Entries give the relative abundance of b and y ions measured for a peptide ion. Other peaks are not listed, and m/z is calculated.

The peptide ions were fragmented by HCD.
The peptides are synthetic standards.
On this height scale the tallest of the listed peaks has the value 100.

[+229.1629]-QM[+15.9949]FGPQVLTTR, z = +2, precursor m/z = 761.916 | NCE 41
175.119 [71.0] y1; 276.167 [17.0] y2; 358.229 [100.0] b1; 377.214 [17.0] y3; 490.298 [17.0] y4; 505.264 [16.0] b2
589.367 [14.0] y5; 652.333 [9.0] b3; 709.354 [37.0] b4; 717.425 [4.0] y6; 814.478 [25.0] y7; 871.500 [51.0] y8
934.465 [16.0] b6; 1018.568 [39.0] y9; 1033.534 [5.0] b7

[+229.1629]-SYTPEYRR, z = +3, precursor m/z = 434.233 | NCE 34
166.114 [3.0] y2(2+); 175.119 [56.0] y1; 247.645 [100.0] y3(2+); 317.202 [39.0] b1; 331.220 [2.0] y2; 360.693 [21.0] y5(2+)
411.217 [6.0] y6(2+); 480.266 [65.0] b2; 492.749 [6.0] y7(2+); 494.283 [8.0] y3; 563.790 [6.0] b7(2+); 581.313 [45.0] b3
623.326 [3.0] y4; 678.366 [6.0] b4; 720.379 [14.0] y5; 807.409 [17.0] b5; 821.426 [2.0] y6

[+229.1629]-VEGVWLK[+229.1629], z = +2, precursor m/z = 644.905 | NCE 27
329.239 [100.0] b1; 376.276 [84.0] y1; 458.281 [78.0] b2; 489.360 [41.0] y2; 515.303 [24.0] b3; 614.371 [90.0] b4
675.439 [93.0] y3; 774.508 [12.0] y4; 800.450 [38.0] b5; 831.529 [64.0] y5; 913.534 [32.0] b6; 960.572 [64.0] y6

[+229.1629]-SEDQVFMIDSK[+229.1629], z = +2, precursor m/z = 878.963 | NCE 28
317.202 [8.0] b1; 376.276 [11.0] y1; 446.245 [13.0] b2; 463.308 [100.0] y2; 561.272 [66.0] b3; 578.335 [22.0] y3
689.330 [19.0] b4; 691.419 [12.0] y4; 788.399 [27.0] b5; 822.459 [14.0] y5; 935.467 [16.0] b6; 969.528 [21.0] y6
1066.508 [10.0] b7; 1068.596 [5.0] y7; 1179.592 [9.0] b8; 1196.655 [17.0] y8; 1294.619 [26.0] b9; 1311.682 [4.0] y9
1381.651 [1.0] b10; 1440.724 [2.0] y10

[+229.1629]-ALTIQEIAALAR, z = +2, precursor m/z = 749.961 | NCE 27
175.119 [67.7] y1; 246.156 [12.9] y2; 301.207 [100.0] b1; 359.240 [6.5] y3; 414.291 [87.1] b2; 430.277 [12.9] y4
501.314 [12.9] y5; 515.339 [45.2] b3; 614.398 [29.0] y6; 628.423 [45.2] b4; 743.441 [16.1] y7; 756.482 [16.1] b5
871.500 [32.3] y8; 885.524 [38.7] b6; 984.584 [22.6] y9; 998.608 [12.9] b7; 1069.646 [12.9] b8; 1085.631 [38.7] y10
1140.683 [19.4] b9; 1198.715 [35.5] y11; 1253.767 [9.7] b10; 1324.804 [9.7] b11

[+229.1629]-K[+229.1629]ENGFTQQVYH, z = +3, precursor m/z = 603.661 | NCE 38
156.077 [100.0] y1; 294.218 [3.0] b1(2+); 319.140 [19.0] y2; 358.739 [6.0] b2(2+); 415.760 [3.0] b3(2+); 444.271 [11.0] b4(2+)
517.805 [24.0] b5(2+); 568.329 [25.0] b6(2+); 587.428 [3.0] b1; 632.359 [44.0] b7(2+); 696.388 [44.0] b8(2+); 716.471 [2.0] b2
745.922 [5.0] b9(2+); 827.454 [2.0] b10(2+); 887.535 [2.0] b4; 1034.604 [3.0] b5; 1135.651 [3.0] b6; 1263.710 [3.0] b7

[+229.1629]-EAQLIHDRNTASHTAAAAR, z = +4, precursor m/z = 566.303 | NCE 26
175.119 [37.3] y1; 246.156 [2.7] y2; 280.661 [1.3] y6(2+); 317.193 [10.7] y3; 349.191 [10.7] y7(2+); 359.213 [16.0] b1
388.230 [42.7] y4; 392.707 [4.0] y8(2+); 430.250 [9.3] b2; 436.240 [1.3] b9(3+); 459.267 [86.7] y5; 461.271 [5.3] b6(2+)
469.923 [8.0] b10(3+); 493.602 [9.3] b11(3+); 518.785 [4.0] b7(2+); 522.613 [12.0] b12(3+); 558.308 [45.3] b3; 560.315 [100.0] y6
568.299 [14.7] b13(3+); 568.968 [4.0] y16(3+); 596.835 [4.0] b8(2+); 601.982 [16.0] b14(3+); 611.654 [2.7] y17(3+); 613.821 [4.0] y12(2+)
625.661 [6.7] b15(3+); 635.333 [2.7] y18(3+); 649.340 [6.7] b16(3+); 653.857 [5.3] b9(2+); 671.393 [34.7] b4; 673.019 [8.0] b17(3+)
696.698 [8.0] b18(3+); 697.374 [16.0] y7; 704.381 [18.7] b10(2+); 739.899 [54.7] b11(2+); 783.415 [82.7] b12(2+); 784.406 [32.0] y8
796.406 [8.0] y15(2+); 851.945 [6.7] b13(2+); 852.948 [4.0] y16(2+); 855.443 [4.0] y9; 956.491 [2.7] y10; 1036.562 [9.3] b7

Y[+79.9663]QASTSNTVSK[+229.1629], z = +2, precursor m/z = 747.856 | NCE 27
372.096 [85.0] b2; 376.276 [32.0] y1; 443.133 [43.0] b3; 463.308 [100.0] y2; 530.165 [12.0] b4; 562.376 [31.0] y3
663.424 [32.0] y4; 777.467 [23.0] y5; 864.499 [52.0] y6; 965.547 [50.0] y7; 1052.578 [40.0] y8; 1123.616 [37.0] y9

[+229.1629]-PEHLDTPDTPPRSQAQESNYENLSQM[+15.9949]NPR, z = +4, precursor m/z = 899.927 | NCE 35
175.119 [29.0] y1; 272.172 [33.0] y2; 297.166 [42.0] b3(2+); 353.708 [10.0] b4(2+); 386.215 [14.0] y3; 411.221 [100.0] b5(2+)
456.266 [39.0] b2; 461.745 [41.0] b6(2+); 533.250 [19.0] y4; 567.785 [35.0] b8(2+); 593.324 [67.0] b3; 618.309 [9.0] b9(2+)
661.309 [27.0] y5; 667.339 [11.0] b16(3+); 706.409 [16.0] b4; 710.354 [10.0] b17(3+); 748.341 [87.0] y6; 821.435 [83.0] b5
831.733 [14.0] b20(3+); 861.425 [26.0] y7; 900.958 [11.0] b14(2+); 922.483 [57.0] b6; 936.476 [23.0] b15(2+); 975.468 [50.0] y8
1000.505 [37.0] b16(2+); 1065.027 [31.0] b17(2+); 1104.510 [29.0] y9; 1108.543 [12.0] b18(2+); 1134.563 [50.0] b8; 1165.564 [68.0] b19(2+)
1181.546 [14.0] y20(2+); 1232.069 [9.0] y21(2+); 1235.611 [12.0] b9; 1267.574 [8.0] y10; 1289.583 [8.0] y22(2+); 1311.617 [12.0] b21(2+)

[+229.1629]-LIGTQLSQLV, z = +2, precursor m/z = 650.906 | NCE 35
118.086 [5.0] y1; 231.170 [17.0] y2; 343.254 [11.0] b1; 359.229 [1.0] y3; 456.338 [16.0] b2; 513.360 [13.0] b3
614.407 [26.0] b4; 742.466 [100.0] b5; 855.550 [24.0] b6; 942.582 [17.0] b7; 1070.641 [15.0] b8